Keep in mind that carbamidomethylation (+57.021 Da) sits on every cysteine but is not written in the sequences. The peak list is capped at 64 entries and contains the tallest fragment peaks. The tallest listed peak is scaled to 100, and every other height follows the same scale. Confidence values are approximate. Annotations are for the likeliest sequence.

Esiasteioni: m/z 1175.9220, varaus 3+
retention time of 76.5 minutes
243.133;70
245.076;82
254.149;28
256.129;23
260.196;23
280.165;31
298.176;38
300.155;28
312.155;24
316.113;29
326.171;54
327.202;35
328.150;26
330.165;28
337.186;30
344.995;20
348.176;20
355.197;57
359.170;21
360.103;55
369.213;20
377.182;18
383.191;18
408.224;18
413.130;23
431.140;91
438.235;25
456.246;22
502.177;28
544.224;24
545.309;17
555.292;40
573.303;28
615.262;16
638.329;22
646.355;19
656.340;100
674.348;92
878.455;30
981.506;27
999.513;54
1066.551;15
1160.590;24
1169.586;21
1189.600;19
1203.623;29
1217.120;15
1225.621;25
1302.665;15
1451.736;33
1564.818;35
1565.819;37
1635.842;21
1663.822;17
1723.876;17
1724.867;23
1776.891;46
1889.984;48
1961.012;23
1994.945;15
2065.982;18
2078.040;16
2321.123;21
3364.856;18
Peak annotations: 348.18 y3+ +SEI; 377.18 b4+; 573.30 b6+ +PV; 674.35 b7+ +T; 999.51 b10+ +PEV; 1225.62 b23++; 243.13 y2-H2O+; 330.17 y3-H2O+; 359.17 b4-H2O+; 555.29 b6-H2O+; 656.34 b7-H2O+; 981.51 b10-H2O+; 1217.12 b23-NH3++; 545.31 a6+; 646.36 a7+; 1169.59 prec-H2O+++; 254.15 int(GPV); 256.13 int(TGP); 280.17 int(PVT-H2O); 298.18 int(PVT); 300.16 int(IAD); 316.11 int(ADE); 326.17 int(PEV); 328.15 int(TPE); 355.20 int(TGPV); 360.10 int(DED); 369.21 int(PASI); 431.14 int(ADED)
Shortlist: {"AFTGPVTPEVPASILQMHPDFTLIADEDALSEI picked at isotope +1": "weak, 55%"}

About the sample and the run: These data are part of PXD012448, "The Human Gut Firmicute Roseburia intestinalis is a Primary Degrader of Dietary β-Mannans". The analysed material came from Roseburia intestinalis L1-82. Experimental condition: strain: L1-82; genome: PRJNA30005; medium: YCFA with 0.5% glucose; time: mid-exponential phase. Protease for the digest: trypsin. Fragmentation: HCD; instrument: Q Exactive.